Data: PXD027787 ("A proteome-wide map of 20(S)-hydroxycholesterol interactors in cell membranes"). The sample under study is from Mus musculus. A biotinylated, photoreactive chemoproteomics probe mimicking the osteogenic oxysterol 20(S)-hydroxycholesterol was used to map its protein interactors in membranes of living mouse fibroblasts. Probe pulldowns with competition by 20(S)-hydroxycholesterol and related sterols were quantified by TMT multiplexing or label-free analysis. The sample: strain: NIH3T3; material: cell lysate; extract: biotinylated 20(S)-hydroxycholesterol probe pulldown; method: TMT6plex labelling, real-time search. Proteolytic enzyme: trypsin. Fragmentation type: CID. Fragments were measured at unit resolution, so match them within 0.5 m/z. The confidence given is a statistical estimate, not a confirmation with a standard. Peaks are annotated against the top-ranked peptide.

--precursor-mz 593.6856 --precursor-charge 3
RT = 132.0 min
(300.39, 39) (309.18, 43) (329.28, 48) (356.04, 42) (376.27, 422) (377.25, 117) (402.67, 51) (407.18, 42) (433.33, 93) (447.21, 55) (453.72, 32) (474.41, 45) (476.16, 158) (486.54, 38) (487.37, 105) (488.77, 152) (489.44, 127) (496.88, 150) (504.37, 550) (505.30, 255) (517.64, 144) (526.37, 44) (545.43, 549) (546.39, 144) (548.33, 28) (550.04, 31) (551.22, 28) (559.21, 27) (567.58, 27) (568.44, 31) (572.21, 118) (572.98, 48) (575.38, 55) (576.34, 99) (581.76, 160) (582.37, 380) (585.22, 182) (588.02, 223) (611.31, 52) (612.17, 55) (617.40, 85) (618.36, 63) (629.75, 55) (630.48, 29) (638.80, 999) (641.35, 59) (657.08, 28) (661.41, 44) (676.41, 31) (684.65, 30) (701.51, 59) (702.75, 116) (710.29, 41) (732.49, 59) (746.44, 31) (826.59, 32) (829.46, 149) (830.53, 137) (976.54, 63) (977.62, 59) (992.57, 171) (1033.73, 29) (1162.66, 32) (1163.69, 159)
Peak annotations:
| m/z | ion |
|---|---|
| 309.18 | y3^2 |
| 329.28 | b1 |
| 376.27 | y1 |
| 377.25 | y1 iso1 |
| 476.16 | y6^2 |
| 487.37 | b3 |
| 488.77 | b7^2 |
| 504.37 | y2 |
| 517.64 | b8^2 |
| 581.76 | b9^2 |
| 617.40 | y3 |
| 638.80 | b10^2 |
| 701.51 | b5 |
| 702.75 | b11^2 |
| 746.44 | y4 |
| 829.46 | b6 |
| 976.54 | b7 |
| 1162.66 | b9 |
Interpretation: [+229.1629]-VTGTLQFGELQK[+229.1629], 0.99
Mods: a TMT 6/10/11-plex tag on the N-terminus and a TMT 6/10/11-plex tag on K12
Molecular formula: C75[13C]8H137N17[15N]2O23
Monoisotopic mass: 1778.0344 Da
Precursor error: +0.3 ppm
Intensity explained: 45%
From protein: Chondroitin sulfate proteoglycan 4 (Cspg4, Q8VHY0)
Observed mass: 1778.035 Da